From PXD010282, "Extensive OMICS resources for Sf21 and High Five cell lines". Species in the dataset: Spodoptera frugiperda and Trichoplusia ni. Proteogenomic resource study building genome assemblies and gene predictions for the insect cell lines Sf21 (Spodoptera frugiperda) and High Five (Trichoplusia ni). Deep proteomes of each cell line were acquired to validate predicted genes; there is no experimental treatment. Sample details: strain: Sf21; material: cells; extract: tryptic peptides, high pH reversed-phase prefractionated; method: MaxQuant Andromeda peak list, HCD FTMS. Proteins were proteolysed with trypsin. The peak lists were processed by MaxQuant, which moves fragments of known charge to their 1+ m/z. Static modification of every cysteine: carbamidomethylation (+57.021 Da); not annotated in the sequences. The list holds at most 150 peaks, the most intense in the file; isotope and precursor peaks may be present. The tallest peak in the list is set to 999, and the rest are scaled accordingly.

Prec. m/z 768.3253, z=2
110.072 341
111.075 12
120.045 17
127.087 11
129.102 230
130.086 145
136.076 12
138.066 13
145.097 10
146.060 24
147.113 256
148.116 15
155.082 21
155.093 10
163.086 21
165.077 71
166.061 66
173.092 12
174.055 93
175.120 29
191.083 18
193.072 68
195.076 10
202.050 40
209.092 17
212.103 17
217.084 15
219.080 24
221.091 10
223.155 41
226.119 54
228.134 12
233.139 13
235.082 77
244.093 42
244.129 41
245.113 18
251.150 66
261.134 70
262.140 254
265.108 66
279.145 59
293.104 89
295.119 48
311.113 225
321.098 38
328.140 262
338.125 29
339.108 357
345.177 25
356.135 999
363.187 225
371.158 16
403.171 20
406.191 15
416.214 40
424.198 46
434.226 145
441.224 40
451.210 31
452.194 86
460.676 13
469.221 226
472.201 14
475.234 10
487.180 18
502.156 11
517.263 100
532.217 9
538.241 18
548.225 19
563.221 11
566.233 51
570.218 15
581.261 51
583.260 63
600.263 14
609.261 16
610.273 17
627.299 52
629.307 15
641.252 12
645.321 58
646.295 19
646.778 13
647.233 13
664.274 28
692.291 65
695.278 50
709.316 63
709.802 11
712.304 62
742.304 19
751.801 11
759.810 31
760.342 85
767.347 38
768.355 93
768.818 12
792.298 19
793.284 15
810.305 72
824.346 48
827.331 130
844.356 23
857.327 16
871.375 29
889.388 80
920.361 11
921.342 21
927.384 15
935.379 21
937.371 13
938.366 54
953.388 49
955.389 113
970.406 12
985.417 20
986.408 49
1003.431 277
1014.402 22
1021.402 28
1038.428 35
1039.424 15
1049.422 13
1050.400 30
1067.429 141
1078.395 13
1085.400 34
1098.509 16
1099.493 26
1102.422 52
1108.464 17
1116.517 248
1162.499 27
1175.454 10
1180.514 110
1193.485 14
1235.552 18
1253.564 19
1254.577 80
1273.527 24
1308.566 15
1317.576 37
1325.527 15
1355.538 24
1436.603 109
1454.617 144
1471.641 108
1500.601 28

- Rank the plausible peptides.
  - W(diox)HLNEDQM(ox)ATDK: fairly confident, 90%

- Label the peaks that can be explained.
  110.072 (imm. H), 111.075 (imm. H M+1), 129.102 (y1-H2O), 130.086 (y1-NH3), 145.097 (int. AT-CO), 147.113 (y1), 148.116 (y1 M+1), 155.082 (int. AT-H2O), 173.092 (int. AT), 191.083 (a1), 217.084 (int. TD), 219.080 (int. M(ox)A), 223.155 (int. HL-CO), 228.134 (int. LN), 244.093 (int. NE), 244.129 (y2-H2O), 245.113 (y2-NH3), 251.150 (int. HL), 262.140 (y2), 328.140 (a2), 338.125 (b2-H2O), 345.177 (y3-H2O), 356.135 (b2), 363.187 (y3), 416.214 (y4-H2O), 434.226 (y4), 441.224 (a3), 451.210 (b3-H2O), 469.221 (b3), 472.201 (int. LNED), 487.180 (int. NEDQ), 517.263 (y5-CH4SO), 566.233 (b4-NH3), 581.261 (y5), 583.260 (b4), 645.321 (y6-CH4SO), 692.291 (y6-NH3), 695.278 (b11++), 709.316 (y6), 712.304 (b5), 759.810 (p-NH3++), 760.342 (y7-CH4SO), 810.305 (b6-NH3), 824.346 (y7), 827.331 (b6), 889.388 (y8-CH4SO), 935.379 (y8-H2O), 937.371 (b7-H2O), 938.366 (b7-NH3), 953.388 (y8), 955.389 (b7), 1003.431 (y9-CH4SO), 1038.428 (b8-CH4SO), 1039.424 (b8-CH4SO M+1), 1049.422 (y9-H2O), 1050.400 (y9-NH3), 1067.429 (y9), 1085.400 (b8-NH3), 1102.422 (b8), 1116.517 (y10-CH4SO), 1162.499 (y10-H2O), 1180.514 (y10), 1317.576 (y11)

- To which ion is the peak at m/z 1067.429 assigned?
  The ion y9 gives the peak at m/z 1067.429; it corresponds to the last 9 residues (NEDQMATDK), charge 1+.

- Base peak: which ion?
  m/z 356.135: b2, the first 2 residues (WH), charge 1+.

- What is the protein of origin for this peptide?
  Transaldolase (LOC118263320, A0A9R0EG24, Spodoptera frugiperda), residues 295 to 306 (not unique: other genes encoding it, 2).